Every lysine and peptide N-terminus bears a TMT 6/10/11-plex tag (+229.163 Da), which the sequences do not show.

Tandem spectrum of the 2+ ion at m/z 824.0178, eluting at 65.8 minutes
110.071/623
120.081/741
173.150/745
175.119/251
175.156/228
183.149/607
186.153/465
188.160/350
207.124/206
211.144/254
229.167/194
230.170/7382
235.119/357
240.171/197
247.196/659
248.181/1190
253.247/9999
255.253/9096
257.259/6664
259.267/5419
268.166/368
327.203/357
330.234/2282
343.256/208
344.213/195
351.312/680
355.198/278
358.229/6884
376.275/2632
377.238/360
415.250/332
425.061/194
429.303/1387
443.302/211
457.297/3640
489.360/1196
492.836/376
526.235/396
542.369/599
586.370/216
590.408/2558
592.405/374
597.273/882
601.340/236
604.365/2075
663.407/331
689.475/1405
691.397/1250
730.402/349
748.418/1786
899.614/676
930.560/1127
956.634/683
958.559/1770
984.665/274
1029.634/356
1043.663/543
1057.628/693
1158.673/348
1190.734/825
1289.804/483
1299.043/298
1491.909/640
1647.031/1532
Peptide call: QVFSGPIVTLK (almost certain)
Modified residues: only the fixed ones
Formula: C72[13C]8H133N15[15N]2O19
Calculated monoisotopic mass: 1646.0173 Da
Share of listed intensity explained: 51%
Cleavages seen: 9 of 10
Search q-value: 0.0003
Source protein: 4-hydroxy-4-methyl-2-oxoglutarate aldolase (KIW84_033423, A0A9D4XWV6)
Position in protein: 36-46
Organism: Pisum sativum
Measured neutral mass: 1646.021 Da
Stretches of unproven order: P6-I7
Explained peaks:
* 230.170 = tag ion
* 358.229 = b1
* 457.297 = b2
* 376.275 = y1
* 590.408 = y3
* 330.234 = a1
* 604.365 = b3
* 748.418 = b5
* 958.559 = b7
* 1647.031 = p
* 689.475 = y4
* 429.303 = a2
* 691.397 = b4
* 489.360 = y2
* 930.560 = a7
* 1190.734 = y9
* 120.081 = imm(F)
* 1057.628 = b8
* 956.634 = y7
* 899.614 = y6
* 1043.663 = y8
* 1289.804 = y10
* 268.166 = int GPI
* 1029.634 = a8
* 730.402 = b5-H2O
* 1158.673 = b9
* 663.407 = a4
* 355.198 = int SGPI

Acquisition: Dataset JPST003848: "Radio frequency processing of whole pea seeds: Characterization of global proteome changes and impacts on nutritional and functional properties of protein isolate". Sample species: Lathyrus oleraceus subsp. oleraceus. The sample: material: seed protein isolate. Digestion: trypsin. Note that the instrument was Q Exactive.